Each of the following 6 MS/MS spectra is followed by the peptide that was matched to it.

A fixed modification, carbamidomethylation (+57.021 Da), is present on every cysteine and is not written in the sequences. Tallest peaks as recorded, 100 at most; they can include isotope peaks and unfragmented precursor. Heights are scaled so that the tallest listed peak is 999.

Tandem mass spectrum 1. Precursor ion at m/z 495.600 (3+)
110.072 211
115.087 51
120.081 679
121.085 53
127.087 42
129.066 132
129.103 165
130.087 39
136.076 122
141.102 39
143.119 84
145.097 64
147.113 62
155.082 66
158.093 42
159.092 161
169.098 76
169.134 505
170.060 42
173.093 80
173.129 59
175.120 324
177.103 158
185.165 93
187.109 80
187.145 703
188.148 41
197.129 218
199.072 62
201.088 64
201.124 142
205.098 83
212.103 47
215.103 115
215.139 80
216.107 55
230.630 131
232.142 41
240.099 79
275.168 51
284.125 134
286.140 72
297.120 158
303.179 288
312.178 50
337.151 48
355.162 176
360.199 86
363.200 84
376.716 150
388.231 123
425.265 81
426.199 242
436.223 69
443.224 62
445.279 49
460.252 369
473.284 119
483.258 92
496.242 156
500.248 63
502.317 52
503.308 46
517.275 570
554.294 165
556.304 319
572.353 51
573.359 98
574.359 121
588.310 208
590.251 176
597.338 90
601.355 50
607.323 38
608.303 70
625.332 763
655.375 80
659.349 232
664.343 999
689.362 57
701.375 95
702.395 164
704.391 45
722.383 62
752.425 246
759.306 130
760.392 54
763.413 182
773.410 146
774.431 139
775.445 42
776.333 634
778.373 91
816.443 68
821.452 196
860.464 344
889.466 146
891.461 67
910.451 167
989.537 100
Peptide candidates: {"KAPADAAPVFGPSTR": "99%"}
PTMs: none | Protein: fumarylacetoacetase (SRIMR7_22005, A0ABY3Z4S6)
Labelled peaks: 664.343 (y6), 625.332 (b7), 120.081 (Imm-F), 517.275 (y5), 460.252 (y4), 860.464 (y8), 175.120 (y1), 426.199 (int PADAA), 821.452 (b9), 763.413 (y7), 355.162 (int APAD), 554.294 (b6), 284.125 (int PAD), 230.630 (y4²⁺), 483.258 (b5), 597.338 (a7), 363.200 (y3), 286.140 (int PST), 608.303 (b7-NH3), 500.248 (y5-NH3), 443.224 (y4-NH3), 722.383 (b8), 121.085 (Imm-F iso1), 158.093 (y1-NH3), 607.323 (b7-H2O)

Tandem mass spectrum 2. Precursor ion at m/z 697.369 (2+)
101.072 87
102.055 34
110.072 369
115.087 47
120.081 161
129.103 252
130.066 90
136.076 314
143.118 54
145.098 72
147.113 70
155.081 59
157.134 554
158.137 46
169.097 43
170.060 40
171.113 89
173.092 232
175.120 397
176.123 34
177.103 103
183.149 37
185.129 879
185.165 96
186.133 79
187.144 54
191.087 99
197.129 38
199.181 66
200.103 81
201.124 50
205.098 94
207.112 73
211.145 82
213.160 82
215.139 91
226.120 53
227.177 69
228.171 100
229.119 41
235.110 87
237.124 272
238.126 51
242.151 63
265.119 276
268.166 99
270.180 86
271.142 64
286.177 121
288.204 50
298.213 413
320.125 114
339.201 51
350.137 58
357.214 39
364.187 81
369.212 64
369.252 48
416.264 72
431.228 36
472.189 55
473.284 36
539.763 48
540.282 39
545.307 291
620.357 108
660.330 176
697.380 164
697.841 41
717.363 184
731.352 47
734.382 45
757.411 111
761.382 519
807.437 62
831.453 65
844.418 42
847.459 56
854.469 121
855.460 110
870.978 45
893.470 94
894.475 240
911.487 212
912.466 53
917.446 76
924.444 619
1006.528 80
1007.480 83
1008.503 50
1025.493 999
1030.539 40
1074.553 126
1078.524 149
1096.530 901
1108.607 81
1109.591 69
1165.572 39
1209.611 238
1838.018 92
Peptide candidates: {"ALLATYTDEQIR": "99%"}
PTMs: none | Protein: Acetate operon repressor (iclR4, A0ABY3Z9E7)
Labelled peaks: 1025.493 (y8), 1096.530 (y9), 185.129 (b2), 924.444 (y7), 157.134 (a2), 761.382 (y6), 298.213 (b3), 175.120 (y1), 136.076 (Imm-Y), 545.307 (y4), 265.119 (int TY), 237.124 (int TY-CO), 1209.611 (y10), 173.092 (int AT), 660.330 (y5), 1078.524 (y9-H2O), 286.177 (int LAT), 268.166 (int LAT-H2O), 101.072 (Imm-Q), 1007.480 (y8-H2O), 186.133 (b2 iso1), 416.264 (y3), 145.098 (int AT-CO), 227.177 (int LL), 199.181 (int LL-CO), 242.151 (int QI), 155.081 (int AT-H2O), 238.126 (int TY-CO iso1), 288.204 (y2), 369.252 (b4), 539.763 (y9-H2O²⁺), 158.137 (a2 iso1), 176.123 (y1 iso1), 102.055 (Imm-E)

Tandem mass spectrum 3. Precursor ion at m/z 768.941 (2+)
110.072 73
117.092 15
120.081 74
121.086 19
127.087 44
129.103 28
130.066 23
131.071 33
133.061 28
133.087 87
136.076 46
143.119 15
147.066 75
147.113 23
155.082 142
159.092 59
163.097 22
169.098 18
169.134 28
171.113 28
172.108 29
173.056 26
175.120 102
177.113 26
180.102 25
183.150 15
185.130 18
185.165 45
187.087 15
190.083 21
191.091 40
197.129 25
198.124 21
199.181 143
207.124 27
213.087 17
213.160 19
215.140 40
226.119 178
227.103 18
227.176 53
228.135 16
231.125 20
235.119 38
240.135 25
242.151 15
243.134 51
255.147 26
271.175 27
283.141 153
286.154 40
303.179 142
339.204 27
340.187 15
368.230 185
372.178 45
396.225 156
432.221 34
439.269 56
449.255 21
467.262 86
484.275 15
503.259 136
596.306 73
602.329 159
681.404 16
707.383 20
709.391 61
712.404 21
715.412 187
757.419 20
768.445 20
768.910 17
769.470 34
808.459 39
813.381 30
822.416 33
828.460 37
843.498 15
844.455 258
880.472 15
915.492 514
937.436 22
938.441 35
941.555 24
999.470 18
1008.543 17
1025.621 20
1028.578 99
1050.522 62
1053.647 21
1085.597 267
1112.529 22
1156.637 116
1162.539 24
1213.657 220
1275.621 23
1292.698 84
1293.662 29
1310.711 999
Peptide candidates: {"LLPGAGLAELVAEQR": "99%"}
PTMs: none | Protein: Tyrocidine synthase 3 (tycC3, A0ABY3YY77)
Labelled peaks: 1310.711 (y13), 915.492 (y8), 1085.597 (y10), 844.455 (y7), 1213.657 (y12), 715.412 (y6), 226.119 (int PGA), 602.329 (y5), 396.225 (int PGAGL), 283.141 (int PGAG), 199.181 (a2), 155.082 (int PG), 303.179 (y2), 503.259 (y4), 1156.637 (y11), 175.120 (y1), 1028.578 (y9), 467.262 (int PGAGLA), 1292.698 (y13-H2O), 227.176 (b2), 243.134 (int EL), 185.165 (int LV-CO), 127.087 (int PG-CO), 286.154 (y2-NH3), 215.140 (int EL-CO), 432.221 (y3), 171.113 (int GL), 339.204 (int LPGA), 712.404 (y14²⁺), 213.160 (int LV), 185.130 (int LA), 143.119 (int GL-CO), 242.151 (int AGL)

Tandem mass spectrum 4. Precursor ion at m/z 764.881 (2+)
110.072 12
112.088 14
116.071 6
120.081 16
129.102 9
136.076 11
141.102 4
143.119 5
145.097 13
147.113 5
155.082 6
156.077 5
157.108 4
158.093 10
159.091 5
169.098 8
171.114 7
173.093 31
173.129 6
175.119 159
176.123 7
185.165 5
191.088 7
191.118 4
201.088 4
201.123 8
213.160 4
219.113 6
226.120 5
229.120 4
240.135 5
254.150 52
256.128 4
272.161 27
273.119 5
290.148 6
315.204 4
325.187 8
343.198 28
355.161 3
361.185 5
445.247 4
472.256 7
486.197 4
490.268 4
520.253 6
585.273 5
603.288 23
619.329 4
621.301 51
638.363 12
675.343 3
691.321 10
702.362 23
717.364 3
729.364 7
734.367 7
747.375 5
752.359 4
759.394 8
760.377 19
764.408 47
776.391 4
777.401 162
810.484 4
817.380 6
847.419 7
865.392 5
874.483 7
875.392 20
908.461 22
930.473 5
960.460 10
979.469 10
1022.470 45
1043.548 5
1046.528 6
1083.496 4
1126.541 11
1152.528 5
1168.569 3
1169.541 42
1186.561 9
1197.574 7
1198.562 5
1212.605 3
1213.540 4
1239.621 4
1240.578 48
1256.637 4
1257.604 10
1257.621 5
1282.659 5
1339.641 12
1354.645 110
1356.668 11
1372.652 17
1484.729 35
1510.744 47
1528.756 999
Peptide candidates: {"ATVAFFDRPYADR": "99%"}
PTMs: none | Protein: Pentachlorophenol 4-monooxygenase (pcpB4, A0ABY3YST9)
Labelled peaks: 1528.756 (p), 777.401 (y6), 175.119 (y1), 1354.645 (b12), 254.150 (b3-H2O), 621.301 (y5), 1240.578 (y10-NH3), 1022.470 (y8-NH3), 1169.541 (y9-NH3), 173.093 (b2), 343.198 (b4), 272.161 (b3), 603.288 (y5-H2O), 908.461 (b8), 760.377 (y6-NH3), 120.081 (Imm-F), 112.088 (Imm-R-NH3), 145.097 (a2), 1339.641 (y11-NH3), 136.076 (Imm-Y), 1356.668 (y11), 158.093 (y1-NH3), 1257.604 (y10), 1186.561 (y9), 759.394 (y6-H2O), 325.187 (b4-H2O), 201.123 (int TV), 472.256 (b5-H2O), 171.114 (int VA), 729.364 (y12²⁺), 176.123 (y1 iso1), 219.113 (int AF), 173.129 (int TV-CO), 155.082 (b2-H2O), 290.148 (y2), 520.253 (y8²⁺), 585.273 (y9-NH3²⁺), 143.119 (int VA-CO), 361.185 (y3), 273.119 (y2-NH3), 1239.621 (b11), 490.268 (b5), 191.118 (int AF-CO), 157.108 (y1-H2O), 619.329 (b6-H2O), 752.359 (b7), 315.204 (a4)

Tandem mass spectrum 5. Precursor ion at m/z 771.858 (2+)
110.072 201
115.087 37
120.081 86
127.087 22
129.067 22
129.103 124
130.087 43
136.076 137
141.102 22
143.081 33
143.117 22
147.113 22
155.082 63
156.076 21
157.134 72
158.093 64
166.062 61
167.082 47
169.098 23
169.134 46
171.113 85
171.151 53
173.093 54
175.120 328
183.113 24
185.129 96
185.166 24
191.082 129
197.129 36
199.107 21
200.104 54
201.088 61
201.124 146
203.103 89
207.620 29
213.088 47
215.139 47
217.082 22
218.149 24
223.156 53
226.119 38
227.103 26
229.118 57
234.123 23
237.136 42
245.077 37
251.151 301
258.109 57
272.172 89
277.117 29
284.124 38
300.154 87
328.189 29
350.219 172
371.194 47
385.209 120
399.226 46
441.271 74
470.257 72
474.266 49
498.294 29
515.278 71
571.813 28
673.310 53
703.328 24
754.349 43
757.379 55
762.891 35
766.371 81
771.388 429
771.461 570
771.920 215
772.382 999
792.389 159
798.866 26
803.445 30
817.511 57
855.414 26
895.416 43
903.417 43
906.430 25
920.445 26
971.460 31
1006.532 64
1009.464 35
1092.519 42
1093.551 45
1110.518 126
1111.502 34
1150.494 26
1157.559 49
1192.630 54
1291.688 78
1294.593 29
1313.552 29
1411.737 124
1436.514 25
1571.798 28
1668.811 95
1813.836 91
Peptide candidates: {"ALTM[Oxidation]TNEYELADR": "99%"}
PTMs: oxidation on M4 | Protein: NADH-quinone oxidoreductase subunit I (nqo7, A0ABY3Z3C6)
Labelled peaks: 175.120 (y1), 136.076 (Imm-Y), 1110.518 (y9), 185.129 (b2), 766.371 (y6), 157.134 (a2), 158.093 (y1-NH3), 474.266 (y4), 895.416 (y7), 1092.519 (y9-H2O), 1009.464 (y8), 1294.593 (y11-CH4SO)

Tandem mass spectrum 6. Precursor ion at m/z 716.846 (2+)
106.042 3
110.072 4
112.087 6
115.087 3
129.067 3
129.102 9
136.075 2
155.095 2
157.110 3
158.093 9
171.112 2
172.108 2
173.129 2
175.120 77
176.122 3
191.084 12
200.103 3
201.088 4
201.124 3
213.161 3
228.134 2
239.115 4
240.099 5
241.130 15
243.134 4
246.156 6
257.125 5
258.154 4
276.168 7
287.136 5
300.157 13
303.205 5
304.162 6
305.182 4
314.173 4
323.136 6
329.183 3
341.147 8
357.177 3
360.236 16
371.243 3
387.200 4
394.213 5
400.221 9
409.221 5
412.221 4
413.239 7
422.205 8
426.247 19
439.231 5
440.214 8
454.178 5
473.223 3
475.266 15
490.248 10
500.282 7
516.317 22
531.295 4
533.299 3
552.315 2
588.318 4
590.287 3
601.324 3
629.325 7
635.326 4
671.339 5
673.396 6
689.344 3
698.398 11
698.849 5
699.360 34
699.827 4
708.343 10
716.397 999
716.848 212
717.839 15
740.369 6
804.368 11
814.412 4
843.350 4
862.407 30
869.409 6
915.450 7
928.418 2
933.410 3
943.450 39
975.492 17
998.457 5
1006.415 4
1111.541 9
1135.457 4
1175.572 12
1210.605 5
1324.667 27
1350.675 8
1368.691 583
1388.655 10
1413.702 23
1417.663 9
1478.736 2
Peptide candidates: {"TRLEEGQEPM[Oxidation]AR": "90%"}
PTMs: oxidation on M10 | Protein: DUF5129 domain-containing protein (SRIMR7_04930, A0ABY3YVE8)
Labelled peaks: 716.848 (p²⁺), 175.120 (y1), 943.450 (b8), 426.247 (y4-CH4SO), 241.130 (b2-NH3), 804.368 (y7), 490.248 (y4), 158.093 (y1-NH3), 1111.541 (y10-CH4SO), 915.450 (a8), 500.282 (b4), 629.325 (b5), 740.369 (y7-CH4SO), 246.156 (y2), 112.087 (Imm-R-NH3), 869.409 (y8-CH4SO), 998.457 (y9-CH4SO), 258.154 (b2), 814.412 (b7), 473.223 (y4-NH3), 176.122 (y1 iso1), 371.243 (b3), 933.410 (y8), 157.110 (y1-H2O)

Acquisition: The biological source of the sample is Streptomyces rimosus subsp. rimosus. The digest was prepared with trypsin. The instrument in this experiment was Q Exactive HF. These are deconvoluted peaks, so an ion of higher charge, the precursor included, can appear at its 1+ m/z.